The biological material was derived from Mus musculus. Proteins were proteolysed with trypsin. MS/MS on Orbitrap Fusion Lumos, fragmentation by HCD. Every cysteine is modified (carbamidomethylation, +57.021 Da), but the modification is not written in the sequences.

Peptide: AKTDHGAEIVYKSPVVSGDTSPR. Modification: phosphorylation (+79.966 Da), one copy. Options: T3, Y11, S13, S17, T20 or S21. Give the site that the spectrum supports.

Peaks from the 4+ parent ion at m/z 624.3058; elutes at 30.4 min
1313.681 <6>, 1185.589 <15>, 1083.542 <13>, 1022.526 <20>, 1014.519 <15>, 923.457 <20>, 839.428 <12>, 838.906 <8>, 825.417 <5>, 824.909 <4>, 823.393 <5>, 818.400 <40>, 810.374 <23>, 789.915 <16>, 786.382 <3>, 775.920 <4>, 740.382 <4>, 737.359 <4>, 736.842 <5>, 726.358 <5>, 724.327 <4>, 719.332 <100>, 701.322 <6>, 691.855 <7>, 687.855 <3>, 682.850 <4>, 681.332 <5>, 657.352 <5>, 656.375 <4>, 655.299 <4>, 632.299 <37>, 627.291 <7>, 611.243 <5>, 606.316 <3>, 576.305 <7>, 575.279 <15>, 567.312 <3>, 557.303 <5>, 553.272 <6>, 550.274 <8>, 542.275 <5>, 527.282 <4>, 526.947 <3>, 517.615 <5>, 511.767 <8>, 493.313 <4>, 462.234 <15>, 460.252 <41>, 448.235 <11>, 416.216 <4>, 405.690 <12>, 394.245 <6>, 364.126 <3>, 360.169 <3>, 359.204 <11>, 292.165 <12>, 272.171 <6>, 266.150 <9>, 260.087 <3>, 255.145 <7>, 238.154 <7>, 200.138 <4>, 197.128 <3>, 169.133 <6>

The site is S13: AKTDHGAEIVYKS[Phospho]PVVSGDTSPR. The observation of b12²⁺ at 657.352, b11 at 1185.589 and b12 at 1313.681 is consistent with S13 and inconsistent with Y11. ion(s): y7 at 719.332, y8 at 818.400 and y10 at 1014.519 | fits: S13 | does not fit: S17. The ions y4 at 460.252, y7 at 719.332 and y8 at 818.400 fit S13 and not T20.

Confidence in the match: 99%
Matched peaks: 272.171 (y2 +PR) | 359.204 (y3 +S) | 460.252 (y4 +T) | 575.279 (y5 +D) | 632.299 (y6 +G) | 719.332 (y7 +S) | 360.169 (y7²⁺) | 818.400 (y8 +V) | 1014.519 (y10 +PV) | 736.842 (y13²⁺ +YKS[Phospho]) | 786.382 (y14²⁺ +V) | 200.138 (b2 +AK) | 416.216 (b4 +TD) | 553.272 (b5 +H) | 681.332 (b7 +GA) | 810.374 (b8 +E) | 405.690 (b8²⁺) | 923.457 (b9 +I) | 462.234 (b9²⁺) | 1022.526 (b10 +V) | 511.767 (b10²⁺) | 1185.589 (b11 +Y) | 1313.681 (b12 +K) | 657.352 (b12²⁺) | 838.906 (b15²⁺ +S[Phospho]PV) | 255.145 (y2-NH3) | 701.322 (y7-H2O) | 1083.542 (y11-H3PO4) | 542.275 (y11-H3PO4²⁺) | 606.316 (y12-H3PO4²⁺) | 687.855 (y13-H3PO4²⁺) | 691.855 (b13-H3PO4²⁺) | 740.382 (b14-H3PO4²⁺) | 789.915 (b15-H3PO4²⁺) | 169.133 (internal-PV-CO) | 197.128 (internal-PV) | 260.087 (internal-SGD) | 292.165 (internal-YK) | 364.126 (internal-S[Phospho]PV)